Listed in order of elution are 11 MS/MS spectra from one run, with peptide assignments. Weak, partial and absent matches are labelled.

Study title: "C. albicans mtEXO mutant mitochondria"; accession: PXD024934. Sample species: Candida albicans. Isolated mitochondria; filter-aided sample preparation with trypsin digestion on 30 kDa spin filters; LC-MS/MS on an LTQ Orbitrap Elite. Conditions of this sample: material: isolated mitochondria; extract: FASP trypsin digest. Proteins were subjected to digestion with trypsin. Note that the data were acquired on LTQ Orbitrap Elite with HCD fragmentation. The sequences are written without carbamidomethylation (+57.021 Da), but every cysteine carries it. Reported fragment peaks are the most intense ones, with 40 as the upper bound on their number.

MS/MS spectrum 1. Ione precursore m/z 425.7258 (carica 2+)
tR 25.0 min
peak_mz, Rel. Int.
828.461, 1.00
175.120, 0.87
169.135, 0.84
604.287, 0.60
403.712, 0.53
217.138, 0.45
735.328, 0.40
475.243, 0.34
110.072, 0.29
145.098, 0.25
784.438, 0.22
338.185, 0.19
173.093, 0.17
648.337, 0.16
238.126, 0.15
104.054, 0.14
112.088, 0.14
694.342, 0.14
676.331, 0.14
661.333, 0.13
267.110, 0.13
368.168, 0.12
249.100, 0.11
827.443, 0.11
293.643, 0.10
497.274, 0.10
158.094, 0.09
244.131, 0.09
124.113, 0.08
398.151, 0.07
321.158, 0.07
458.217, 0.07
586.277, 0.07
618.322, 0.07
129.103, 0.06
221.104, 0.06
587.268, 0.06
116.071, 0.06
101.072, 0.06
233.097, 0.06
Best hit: none found
Precursor neutral mass: 849.437 Da

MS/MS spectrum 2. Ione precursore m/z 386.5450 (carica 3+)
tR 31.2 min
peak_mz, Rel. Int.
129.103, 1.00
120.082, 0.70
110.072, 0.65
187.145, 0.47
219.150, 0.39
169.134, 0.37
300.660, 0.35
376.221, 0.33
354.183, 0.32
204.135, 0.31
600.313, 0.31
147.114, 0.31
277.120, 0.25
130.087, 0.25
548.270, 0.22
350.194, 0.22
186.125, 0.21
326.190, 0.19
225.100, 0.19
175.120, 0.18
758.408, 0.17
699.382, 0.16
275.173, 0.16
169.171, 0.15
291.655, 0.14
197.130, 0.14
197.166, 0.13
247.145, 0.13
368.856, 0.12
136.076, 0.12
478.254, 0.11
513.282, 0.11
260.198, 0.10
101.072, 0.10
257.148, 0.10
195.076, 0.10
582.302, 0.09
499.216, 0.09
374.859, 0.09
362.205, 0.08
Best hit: NPVFVSHTAGK via the M+1 peak, almost certain, 99%
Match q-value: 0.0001
Protein's organism: Candida albicans
Precursor neutral mass: 1156.613 Da (M+1 peak)
Stretches of unproven order: N1-F4
Annotation: 147.114 is y1, 204.135 is y2, 275.173 is y3, 376.221 is y4, 513.282 is y5, 600.313 is y6, 300.660 is y6++, 699.382 is y7, 350.194 is y7++, 129.103 is y1-H2O, 130.087 is y1-NH3, 186.125 is y2-H2O, 582.302 is y6-H2O, 291.655 is y6-H2O++, 195.076 is b2-NH3, 169.134 is int. PV-CO, 197.130 is int. PV, 219.150 is int. VF-CO, 225.100 is int. SH, 247.145 is int. VF, 110.072 is Imm-H, 120.082 is Imm-F

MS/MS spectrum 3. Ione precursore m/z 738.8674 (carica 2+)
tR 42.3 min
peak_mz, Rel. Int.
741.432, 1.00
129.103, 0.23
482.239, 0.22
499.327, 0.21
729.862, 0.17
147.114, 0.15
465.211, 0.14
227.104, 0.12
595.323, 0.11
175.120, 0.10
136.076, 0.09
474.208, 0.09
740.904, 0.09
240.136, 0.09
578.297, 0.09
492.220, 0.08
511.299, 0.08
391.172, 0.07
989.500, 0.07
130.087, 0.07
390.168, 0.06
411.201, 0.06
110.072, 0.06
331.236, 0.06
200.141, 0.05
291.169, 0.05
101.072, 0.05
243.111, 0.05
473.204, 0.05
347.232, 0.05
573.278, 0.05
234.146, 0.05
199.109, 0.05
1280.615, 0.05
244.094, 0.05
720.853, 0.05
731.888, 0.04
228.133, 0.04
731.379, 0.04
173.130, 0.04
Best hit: ETEKEYTAIVGSK plus a sodium ion in place of a proton (+21.982 Da), site not determined, about even, 40%
Precursor neutral mass: 1475.720 Da
Annotation: 147.114 is y1, 234.146 is y2, 291.169 is y3, 989.500 is y9, 129.103 is y1-H2O, 130.087 is y1-NH3, 729.862 is parent-H2O++, 136.076 is Imm-Y

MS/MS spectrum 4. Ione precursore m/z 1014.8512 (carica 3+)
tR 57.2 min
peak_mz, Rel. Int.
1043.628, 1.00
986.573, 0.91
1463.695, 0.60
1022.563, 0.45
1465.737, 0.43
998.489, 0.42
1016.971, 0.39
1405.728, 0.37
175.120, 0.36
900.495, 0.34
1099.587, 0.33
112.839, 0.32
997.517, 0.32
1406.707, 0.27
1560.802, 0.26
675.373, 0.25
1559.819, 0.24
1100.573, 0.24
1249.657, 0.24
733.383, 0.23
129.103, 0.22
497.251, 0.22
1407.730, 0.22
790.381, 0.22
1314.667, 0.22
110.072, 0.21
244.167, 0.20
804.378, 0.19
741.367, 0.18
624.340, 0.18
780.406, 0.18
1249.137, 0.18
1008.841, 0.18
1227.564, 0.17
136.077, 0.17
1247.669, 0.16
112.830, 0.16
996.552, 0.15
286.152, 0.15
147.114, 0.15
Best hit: GPNQFGNQPPHHGIPSQPQPHIGPISSSK via the M+2 peak, highly likely, 90%
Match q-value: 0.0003
Protein's organism: Candida albicans
Precursor neutral mass: 3041.532 Da (M+2 peak)
Stretches of unproven order: G1-F5, G6-Q8, P9-I14, P15-Q17, P18-Q19, P20-I22, G23-S28
Annotation: 147.114 is y1, 675.373 is y7, 1022.563 is y10, 1247.669 is y12, 624.340 is y12++, 1559.819 is y15, 780.406 is y15++, 1099.587 is y21++, 1249.137 is y24++, 741.367 is b14++, 129.103 is y1-H2O, 1463.695 is b14-H2O, 110.072 is Imm-H

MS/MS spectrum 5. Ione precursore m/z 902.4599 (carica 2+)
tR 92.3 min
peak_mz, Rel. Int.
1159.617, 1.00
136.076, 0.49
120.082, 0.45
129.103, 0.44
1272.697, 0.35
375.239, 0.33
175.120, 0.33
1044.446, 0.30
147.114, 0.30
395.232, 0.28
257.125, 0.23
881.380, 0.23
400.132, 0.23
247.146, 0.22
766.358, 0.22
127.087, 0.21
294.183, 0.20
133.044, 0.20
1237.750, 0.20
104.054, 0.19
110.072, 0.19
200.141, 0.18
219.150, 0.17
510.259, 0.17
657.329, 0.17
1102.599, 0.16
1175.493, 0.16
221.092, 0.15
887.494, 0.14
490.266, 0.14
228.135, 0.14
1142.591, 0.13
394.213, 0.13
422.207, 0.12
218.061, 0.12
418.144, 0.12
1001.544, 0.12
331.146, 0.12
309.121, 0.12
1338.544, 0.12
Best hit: EAGCLIGTNGQVIDSIR via the M+1 peak, almost certain, 99%
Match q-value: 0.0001
Protein's organism: Candida albicans
Precursor neutral mass: 1802.905 Da (M+1 peak)
Stretches of unproven order: E1-C4, G10-I13, S15-I16
Annotation: 175.120 is y1, 375.239 is y3, 490.266 is y4, 887.494 is y8, 1001.544 is y9, 1102.599 is y10, 1159.617 is y11, 1272.697 is y12, 418.144 is b4, 1142.591 is y11-NH3, 400.132 is b4-H2O, 331.146 is int. GCL, 133.044 is Imm-C(cam)

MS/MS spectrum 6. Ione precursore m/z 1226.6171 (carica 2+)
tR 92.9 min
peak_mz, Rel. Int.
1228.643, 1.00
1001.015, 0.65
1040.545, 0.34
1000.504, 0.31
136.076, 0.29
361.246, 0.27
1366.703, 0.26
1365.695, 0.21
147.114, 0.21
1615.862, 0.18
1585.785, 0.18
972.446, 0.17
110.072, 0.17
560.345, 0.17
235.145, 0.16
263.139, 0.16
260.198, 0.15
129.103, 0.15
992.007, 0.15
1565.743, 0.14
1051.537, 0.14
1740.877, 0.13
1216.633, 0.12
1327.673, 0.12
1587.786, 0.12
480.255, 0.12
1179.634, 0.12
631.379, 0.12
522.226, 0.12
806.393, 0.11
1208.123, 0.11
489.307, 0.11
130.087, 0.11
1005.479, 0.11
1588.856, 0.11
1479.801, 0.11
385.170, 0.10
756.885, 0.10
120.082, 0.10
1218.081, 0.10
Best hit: VYSTPGTEHLGEYSANIAAQTLK via the M+2 peak, almost certain, 98%
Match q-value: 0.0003
Protein's organism: Candida albicans
Precursor neutral mass: 2451.220 Da (M+2 peak)
Stretches of unproven order: V1-Y2, S3-T4, P5-E8, G11-E12, Y13-I17
Annotation: 147.114 is y1, 260.198 is y2, 361.246 is y3, 489.307 is y4, 560.345 is y5, 631.379 is y6, 1179.634 is y11, 1365.695 is y13, 1615.862 is y15, 1000.504 is y19++, 263.139 is b2, 972.446 is b9, 129.103 is y1-H2O, 130.087 is y1-NH3, 992.007 is y19-NH3++, 235.145 is a2, 385.170 is int. PGTE, 110.072 is Imm-H, 136.076 is Imm-Y, 1366.703 is y13 M+1

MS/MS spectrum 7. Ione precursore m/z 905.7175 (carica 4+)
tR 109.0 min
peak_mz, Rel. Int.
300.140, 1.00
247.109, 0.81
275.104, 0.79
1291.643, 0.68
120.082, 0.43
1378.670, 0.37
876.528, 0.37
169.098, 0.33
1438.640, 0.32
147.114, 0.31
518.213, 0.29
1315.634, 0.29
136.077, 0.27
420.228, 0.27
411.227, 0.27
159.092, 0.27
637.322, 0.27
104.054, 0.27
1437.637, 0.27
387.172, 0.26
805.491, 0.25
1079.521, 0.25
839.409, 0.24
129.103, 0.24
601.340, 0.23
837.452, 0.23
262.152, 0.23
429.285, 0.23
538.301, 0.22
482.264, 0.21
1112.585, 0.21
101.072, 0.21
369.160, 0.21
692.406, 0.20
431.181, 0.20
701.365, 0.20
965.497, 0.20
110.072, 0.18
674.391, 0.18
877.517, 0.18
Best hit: APLEAPILAIPGENNTHQQQQQQFQYTGQLQK via the M+1 peak, highly likely, 90%
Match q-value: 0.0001
Protein's organism: Candida albicans
Precursor neutral mass: 3618.841 Da (M+1 peak)
Stretches of unproven order: A1-P2, L3-E4, P6-I7, P11-Q23, F24-Q25, T27-Q31
Annotation: 147.114 is y1, 674.391 is y6, 837.452 is y7, 1112.585 is y9, 1315.634 is y22++, 169.098 is b2, 411.227 is b4, 482.264 is b5, 692.406 is b7, 805.491 is b8, 876.528 is b9, 129.103 is y1-H2O, 101.072 is Imm-Q, 110.072 is Imm-H, 120.082 is Imm-F, 136.077 is Imm-Y

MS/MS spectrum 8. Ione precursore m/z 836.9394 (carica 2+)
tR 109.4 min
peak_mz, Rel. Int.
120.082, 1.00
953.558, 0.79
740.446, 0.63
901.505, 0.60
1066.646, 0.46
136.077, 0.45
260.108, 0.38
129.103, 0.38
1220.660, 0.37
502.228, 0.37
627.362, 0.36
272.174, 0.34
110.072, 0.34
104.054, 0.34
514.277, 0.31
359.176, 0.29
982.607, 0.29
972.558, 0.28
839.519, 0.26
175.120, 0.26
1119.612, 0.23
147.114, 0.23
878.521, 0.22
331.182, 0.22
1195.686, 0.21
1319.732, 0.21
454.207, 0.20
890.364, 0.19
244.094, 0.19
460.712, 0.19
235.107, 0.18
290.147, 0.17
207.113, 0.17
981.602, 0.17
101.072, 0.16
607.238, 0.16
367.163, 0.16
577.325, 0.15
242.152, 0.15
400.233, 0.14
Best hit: FSDQEINVLLNQPR, almost certain, 99%
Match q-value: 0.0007
Protein's organism: Candida albicans
Precursor neutral mass: 1671.864 Da
Stretches of unproven order: F1-S2, D3-Q4
Annotation: 175.120 is y1, 272.174 is y2, 400.233 is y3, 514.277 is y4, 627.362 is y5, 740.446 is y6, 839.519 is y7, 953.558 is y8, 1066.646 is y9, 1195.686 is y10, 235.107 is b2, 607.238 is b5, 207.113 is a2, 244.094 is int. DQ, 101.072 is Imm-Q, 120.082 is Imm-F

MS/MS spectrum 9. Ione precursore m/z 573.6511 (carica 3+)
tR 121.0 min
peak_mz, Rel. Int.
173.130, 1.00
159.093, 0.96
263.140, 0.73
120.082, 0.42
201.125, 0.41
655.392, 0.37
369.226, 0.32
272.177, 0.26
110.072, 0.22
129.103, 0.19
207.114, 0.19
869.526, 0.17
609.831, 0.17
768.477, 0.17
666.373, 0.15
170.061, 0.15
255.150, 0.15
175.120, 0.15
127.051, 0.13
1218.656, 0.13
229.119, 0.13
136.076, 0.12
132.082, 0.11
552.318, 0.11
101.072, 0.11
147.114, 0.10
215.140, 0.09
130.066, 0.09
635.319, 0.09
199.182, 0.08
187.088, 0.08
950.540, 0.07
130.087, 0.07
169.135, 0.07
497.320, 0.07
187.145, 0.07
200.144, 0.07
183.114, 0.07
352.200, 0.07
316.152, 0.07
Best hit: SLWLDSFTLGTKPPR via the M+1 peak, almost certain, 99%
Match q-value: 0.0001
Protein's organism: Candida albicans
Precursor neutral mass: 1717.931 Da (M+1 peak)
Stretches of unproven order: S1-L2, S6-F7, G10-T11
Annotation: 175.120 is y1, 369.226 is y3, 497.320 is y4, 655.392 is y6, 768.477 is y7, 869.526 is y8, 552.318 is y10++, 1218.656 is y11, 609.831 is y11++, 666.373 is y12++, 201.125 is b2, 352.200 is y3-NH3, 183.114 is b2-H2O, 173.130 is a2, 187.145 is int. TL-CO, 215.140 is int. TL, 229.119 is int. LD, 316.152 is int. LDS, 120.082 is Imm-F, 159.093 is Imm-W

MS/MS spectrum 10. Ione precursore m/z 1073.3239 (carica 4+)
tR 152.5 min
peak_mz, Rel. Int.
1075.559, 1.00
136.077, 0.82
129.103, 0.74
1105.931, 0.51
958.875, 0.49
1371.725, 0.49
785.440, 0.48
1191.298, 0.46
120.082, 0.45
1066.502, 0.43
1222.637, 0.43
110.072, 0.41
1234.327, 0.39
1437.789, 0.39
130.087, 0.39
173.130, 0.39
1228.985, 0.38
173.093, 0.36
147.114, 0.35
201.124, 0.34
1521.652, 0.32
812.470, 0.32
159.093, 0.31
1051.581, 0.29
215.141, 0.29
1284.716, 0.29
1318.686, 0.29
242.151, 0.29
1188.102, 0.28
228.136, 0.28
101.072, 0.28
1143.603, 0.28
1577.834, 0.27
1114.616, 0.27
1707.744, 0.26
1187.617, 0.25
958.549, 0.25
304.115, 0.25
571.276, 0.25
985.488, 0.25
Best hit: ATTDSIQGSIYYDPIERPGVSNLINIVSGISNKPVDEVVK via the M+2 peak, about even, 50%
Precursor neutral mass: 4289.266 Da (M+2 peak)
Annotation: 147.114 is y1, 173.130 is y3++, 785.440 is y7, 1114.616 is y10, 1284.716 is y12, 958.549 is y27+++, 1191.298 is y33+++, 173.093 is b2, 129.103 is y1-H2O, 130.087 is y1-NH3, 571.276 is b6-H2O, 304.115 is int. TDS, 101.072 is Imm-Q, 136.077 is Imm-Y, 958.875 is y27+++ M+1

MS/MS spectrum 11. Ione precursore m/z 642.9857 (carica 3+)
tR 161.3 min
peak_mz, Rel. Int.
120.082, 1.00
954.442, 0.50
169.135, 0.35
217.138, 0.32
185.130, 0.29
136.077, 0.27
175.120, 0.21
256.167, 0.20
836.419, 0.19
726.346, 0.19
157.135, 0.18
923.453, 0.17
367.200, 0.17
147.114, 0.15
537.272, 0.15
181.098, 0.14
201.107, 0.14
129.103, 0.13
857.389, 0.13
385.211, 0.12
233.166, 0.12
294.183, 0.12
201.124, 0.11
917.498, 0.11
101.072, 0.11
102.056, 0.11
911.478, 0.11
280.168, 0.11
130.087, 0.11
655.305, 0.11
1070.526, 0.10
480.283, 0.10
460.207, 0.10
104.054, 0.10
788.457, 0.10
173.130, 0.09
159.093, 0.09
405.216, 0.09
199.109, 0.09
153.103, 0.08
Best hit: DSTGVIAQSLPMAAMFMR via the M+1 peak, highly likely, 90%
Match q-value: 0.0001
Protein's organism: Candida albicans
Precursor neutral mass: 1925.935 Da (M+1 peak)
Stretches of unproven order: D1-V5, I6-L10, A14-M17
Annotation: 175.120 is y1, 655.305 is y5, 726.346 is y6, 857.389 is y7, 954.442 is y8, 460.207 is b5, 101.072 is Imm-Q, 104.054 is Imm-M, 120.082 is Imm-F